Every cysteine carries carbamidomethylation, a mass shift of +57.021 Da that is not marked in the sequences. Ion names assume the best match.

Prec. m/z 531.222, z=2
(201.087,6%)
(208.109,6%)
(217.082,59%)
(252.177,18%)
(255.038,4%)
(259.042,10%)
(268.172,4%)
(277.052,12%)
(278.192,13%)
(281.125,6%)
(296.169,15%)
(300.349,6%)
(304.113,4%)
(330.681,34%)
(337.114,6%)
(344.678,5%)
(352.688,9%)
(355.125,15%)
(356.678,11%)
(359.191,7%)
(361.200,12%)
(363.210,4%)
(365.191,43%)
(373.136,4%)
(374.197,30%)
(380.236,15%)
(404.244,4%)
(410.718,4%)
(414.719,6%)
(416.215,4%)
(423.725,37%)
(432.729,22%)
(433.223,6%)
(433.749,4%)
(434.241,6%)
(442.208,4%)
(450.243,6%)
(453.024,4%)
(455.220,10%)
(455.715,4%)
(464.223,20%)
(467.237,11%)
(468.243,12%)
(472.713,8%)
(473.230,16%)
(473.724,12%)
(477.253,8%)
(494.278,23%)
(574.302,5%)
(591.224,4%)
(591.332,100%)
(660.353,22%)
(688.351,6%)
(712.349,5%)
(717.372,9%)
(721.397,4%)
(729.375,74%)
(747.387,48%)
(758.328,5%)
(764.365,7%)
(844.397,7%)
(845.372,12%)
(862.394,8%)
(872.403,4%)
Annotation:
217.082  b(2)
252.177  y(2)
255.038  int SS[Phospho]
296.169  y(5)^2
304.113  b(3)
330.681  y(6)-H3PO4^2
363.210  y(3)-NH3
373.136  b(4)-H3PO4
374.197  y(7)-H3PO4^2
380.236  y(3)
477.253  y(4)-NH3
494.278  y(4)
574.302  y(5)-NH3
591.332  y(5)
660.353  y(6)-H3PO4
747.387  y(7)-H3PO4
758.328  y(6)
845.372  y(7)
Top hit: TDSS[Phospho]PNQAR[Label:13C(6)] (99%)
PTMs: phosphorylation on S4 and a heavy SILAC label on R9
Chemical formula: C31[13C]6H63N14O20P
Calculated mass: 1060.4282 Da
Backbone bonds with an ion: 6 of 8
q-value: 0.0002
Protein: Polypyrimidine tract-binding protein 1 (PTBP1, P26599)
Protein's organism: Homo sapiens
Order taken from the database: T1-D2, A8-R9

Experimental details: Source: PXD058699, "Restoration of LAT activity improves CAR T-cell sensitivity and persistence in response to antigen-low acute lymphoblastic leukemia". Species sampled: Homo sapiens. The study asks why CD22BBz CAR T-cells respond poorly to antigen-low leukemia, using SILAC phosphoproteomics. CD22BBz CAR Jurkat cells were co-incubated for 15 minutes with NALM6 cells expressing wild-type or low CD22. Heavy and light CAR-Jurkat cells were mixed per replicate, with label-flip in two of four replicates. Experimental condition: strain: Jurkat (CD22BBz CAR clone) co-incubated with NALM6; material: cells; time: 15 min co-incubation; extract: phosphopeptides (TiO2 and Fe-NTA enrichment); fraction: high pH fraction 11. The proteins underwent trypsin digestion. Instrument and fragmentation method: Q Exactive HF-X, HCD.